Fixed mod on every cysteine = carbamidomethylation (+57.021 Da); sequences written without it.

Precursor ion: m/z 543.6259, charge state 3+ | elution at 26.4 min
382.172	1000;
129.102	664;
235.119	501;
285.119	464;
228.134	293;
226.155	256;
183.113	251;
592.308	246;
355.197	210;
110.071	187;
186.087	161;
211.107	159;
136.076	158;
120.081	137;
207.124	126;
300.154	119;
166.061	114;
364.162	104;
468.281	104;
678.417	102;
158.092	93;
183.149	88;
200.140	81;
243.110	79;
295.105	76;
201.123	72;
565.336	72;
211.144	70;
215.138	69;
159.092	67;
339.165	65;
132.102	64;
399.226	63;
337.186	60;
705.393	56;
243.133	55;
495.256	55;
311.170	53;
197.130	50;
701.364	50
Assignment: LNAGVDPKEIPLPHE, probable
Modifications: none | Molecular formula: C73H117N19O23 | Precursor mass error: -0.7 ppm | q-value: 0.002 | Order not fixed by the main ion series: L1-N2, A3-E9, H14-E15
Fragment matches:
382.172	1000 <y3>;
129.102	664 <none>;
235.119	501 <internal-PH>;
285.119	464 <y2>;
228.134	293 <b2>;
226.155	256 <internal-PK>;
183.113	251 <none>;
592.308	246 <y5>;
355.197	210 <internal-PKE>;
110.071	187 <imm(H)>;
186.087	161 <internal-NA>;
211.107	159 <b2-17>;
136.076	158 <none>;
120.081	137 <none>;
207.124	126 <internal-PH-28>;
300.154	119 <none>;
166.061	114 <none>;
364.162	104 <y3-18>;
468.281	104 <internal-PKEI>;
678.417	102 <internal-PKEIPL>;
158.092	93 <internal-NA-28>;
183.149	88 <internal-IP-28>;
200.140	81 <a2>;
243.110	79 <internal-NAG>;
295.105	76 <none>;
201.123	72 <none>;
565.336	72 <internal-PKEIP>;
211.144	70 <internal-IP>;
215.138	69 <internal-EI-28>;
159.092	67 <none>;
339.165	65 <b4-17>;
132.102	64 <none>;
399.226	63 <none>;
337.186	60 <internal-PKE-18>;
705.393	56 <y6>;
243.133	55 <internal-EI>;
495.256	55 <y4>;
311.170	53 <none>;
197.130	50 <none>;
701.364	50 <none>

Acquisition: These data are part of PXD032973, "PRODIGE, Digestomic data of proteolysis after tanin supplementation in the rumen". Sample origin: Medicago x varia. Enzyme field: none; sample not digested.